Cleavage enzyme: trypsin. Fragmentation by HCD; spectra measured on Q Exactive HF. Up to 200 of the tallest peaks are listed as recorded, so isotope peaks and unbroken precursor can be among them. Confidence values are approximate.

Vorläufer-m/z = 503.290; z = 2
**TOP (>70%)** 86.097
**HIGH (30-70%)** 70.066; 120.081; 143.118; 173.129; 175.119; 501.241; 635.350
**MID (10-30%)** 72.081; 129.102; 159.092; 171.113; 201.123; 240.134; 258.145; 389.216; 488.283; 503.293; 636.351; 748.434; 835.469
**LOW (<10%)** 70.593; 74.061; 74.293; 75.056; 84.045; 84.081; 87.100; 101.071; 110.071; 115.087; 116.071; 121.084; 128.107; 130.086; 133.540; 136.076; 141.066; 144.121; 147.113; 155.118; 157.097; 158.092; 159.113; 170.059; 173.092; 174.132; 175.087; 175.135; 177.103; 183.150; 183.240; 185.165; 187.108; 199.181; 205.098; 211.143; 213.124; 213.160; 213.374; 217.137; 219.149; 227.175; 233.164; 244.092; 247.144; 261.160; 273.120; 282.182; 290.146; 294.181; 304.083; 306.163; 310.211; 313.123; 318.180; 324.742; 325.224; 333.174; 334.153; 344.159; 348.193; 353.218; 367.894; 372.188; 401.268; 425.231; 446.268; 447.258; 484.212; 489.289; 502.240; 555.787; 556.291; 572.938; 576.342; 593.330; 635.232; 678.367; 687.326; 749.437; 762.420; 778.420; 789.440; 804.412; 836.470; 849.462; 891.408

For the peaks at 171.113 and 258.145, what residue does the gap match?
The separation is 87.032, consistent with serine (S) at residue mass 87.032.

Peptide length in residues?
Number of residues: 9.

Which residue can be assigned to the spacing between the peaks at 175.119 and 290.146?
The two peaks differ by 115.027; this matches aspartate (D), residue mass 115.027.

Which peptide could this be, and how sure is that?
GISIFVVDR
Estimated probability: 0.99
Could also be: nothing close

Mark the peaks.
y1 (175.119), y2 (290.146), y3 (389.216), y4 (488.283), y5 (635.350), y5²⁺ (318.180), y6 (748.434), y7 (835.469), b2 (171.113), b3 (258.145), y1-NH3 (158.092), y2-NH3 (273.120), y3-NH3 (372.188), b3-H2O (240.134), b4-H2O (353.218), a2 (143.118), p²⁺ (503.293), int. IS-CO (173.129), int. IS (201.123), int. FV-CO (219.149), int. IF-CO (233.164), int. FV (247.144), int. IF (261.160), int. SIF (348.193), int. SIFV (447.258), immonium V (72.081), immonium L/I (86.097), immonium F (120.081), immonium L/I 13C (87.100), immonium F 13C (121.084), a2 13C (144.121), int. IS-CO 13C (174.132), y4 13C (489.289), y5 13C (636.351), y6 13C (749.437), y7 13C (836.470)

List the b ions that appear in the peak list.
b2 and b3.